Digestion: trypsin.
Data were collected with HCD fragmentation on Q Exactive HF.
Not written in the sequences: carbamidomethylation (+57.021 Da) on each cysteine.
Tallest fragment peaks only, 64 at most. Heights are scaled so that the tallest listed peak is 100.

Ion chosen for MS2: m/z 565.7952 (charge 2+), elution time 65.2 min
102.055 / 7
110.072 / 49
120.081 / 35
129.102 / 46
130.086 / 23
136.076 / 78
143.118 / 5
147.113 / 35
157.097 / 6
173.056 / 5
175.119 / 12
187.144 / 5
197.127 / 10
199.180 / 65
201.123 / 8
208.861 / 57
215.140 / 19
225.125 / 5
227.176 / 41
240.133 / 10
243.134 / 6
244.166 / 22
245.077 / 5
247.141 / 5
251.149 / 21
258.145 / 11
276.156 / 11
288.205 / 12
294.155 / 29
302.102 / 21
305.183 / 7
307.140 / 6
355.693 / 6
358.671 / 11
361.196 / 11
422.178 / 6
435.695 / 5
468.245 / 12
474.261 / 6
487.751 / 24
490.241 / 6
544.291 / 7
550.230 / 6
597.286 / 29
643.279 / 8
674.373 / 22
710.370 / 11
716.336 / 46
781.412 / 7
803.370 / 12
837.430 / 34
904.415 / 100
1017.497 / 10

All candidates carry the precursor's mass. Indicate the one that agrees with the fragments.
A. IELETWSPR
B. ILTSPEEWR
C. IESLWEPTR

Best fit: B
b and y ion matches: 3 for A, 9 for B and 3 for C.

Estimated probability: 99%
Peak labels: 175.12 (y1); 361.20 (y2); 490.24 (y3); 716.34 (y5); 358.67 (y5++); 803.37 (y6); 904.42 (y7); 1017.50 (y8); 227.18 (b2); 199.18 (a2); 102.06 (immonium E)